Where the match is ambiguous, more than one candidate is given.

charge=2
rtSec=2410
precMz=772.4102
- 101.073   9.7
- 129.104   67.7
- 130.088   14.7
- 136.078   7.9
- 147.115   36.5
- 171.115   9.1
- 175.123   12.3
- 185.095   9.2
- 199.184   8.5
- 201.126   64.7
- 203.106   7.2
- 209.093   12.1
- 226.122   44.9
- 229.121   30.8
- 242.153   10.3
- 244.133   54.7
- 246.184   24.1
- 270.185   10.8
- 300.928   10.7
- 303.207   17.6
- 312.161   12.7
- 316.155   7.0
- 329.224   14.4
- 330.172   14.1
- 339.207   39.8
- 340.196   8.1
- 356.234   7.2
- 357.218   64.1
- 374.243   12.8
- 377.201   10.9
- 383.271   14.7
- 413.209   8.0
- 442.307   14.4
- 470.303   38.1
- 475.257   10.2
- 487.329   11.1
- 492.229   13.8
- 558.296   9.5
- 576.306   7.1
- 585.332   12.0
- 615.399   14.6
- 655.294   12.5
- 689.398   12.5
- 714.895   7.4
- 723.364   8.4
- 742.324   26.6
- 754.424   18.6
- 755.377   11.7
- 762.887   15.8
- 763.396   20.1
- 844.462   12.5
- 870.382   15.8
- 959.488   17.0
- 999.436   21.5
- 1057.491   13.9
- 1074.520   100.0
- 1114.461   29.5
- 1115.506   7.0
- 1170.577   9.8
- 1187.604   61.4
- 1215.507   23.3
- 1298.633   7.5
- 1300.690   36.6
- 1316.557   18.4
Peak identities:
- 147.115: y1 +K
- 246.184: y2 +V
- 374.243: y3 +Q
- 487.329: y4 +L
- 844.462: y7 +NDQ
- 959.488: y8 +D
- 1074.520: y9 +N[Deamidated]
- 1187.604: y10 +L
- 1300.690: y11 +L
- 714.895: y12^2+ +K
- 244.133: b2 +DK
- 357.218: b3 +L
- 470.303: b4 +L
- 585.332: b5 +N[Deamidated]
- 1057.491: b9
- 1170.577: b10 +L
- 1298.633: b11 +Q
- 129.104: y1-H2O
- 130.088: y1-NH3
- 356.234: y3-H2O
- 226.122: b2-H2O
- 339.207: b3-H2O
- 329.224: a3
- 442.307: a4
- 201.126: int LN[Deamidated]-CO
- 229.121: int LN[Deamidated]
- 242.153: int QL
- 101.073: Imm-Q
Call: DKLLN[Deamidated]DNDQLQVK (99%)
Formula: C65H110N18O25 | Monoisotopic mass: 1542.7890 Da | Precursor error: +10.9 ppm | Cleavages seen: 10 of 12 | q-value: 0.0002 | From protein: Cell division initiation protein DivIVA (C122C_1886, A0A9Q3XTJ8) | Organism: Leuconostoc gasicomitatum | Neutral mass: 1542.806 Da

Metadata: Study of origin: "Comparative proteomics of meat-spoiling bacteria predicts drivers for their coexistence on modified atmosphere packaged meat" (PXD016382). Experimental condition: material: bacterial cells; medium: meat simulation medium; time: exponential growth phase. The proteins had been digested by trypsin. The spectra come from Q Exactive HF-X, and fragmentation was by HCD.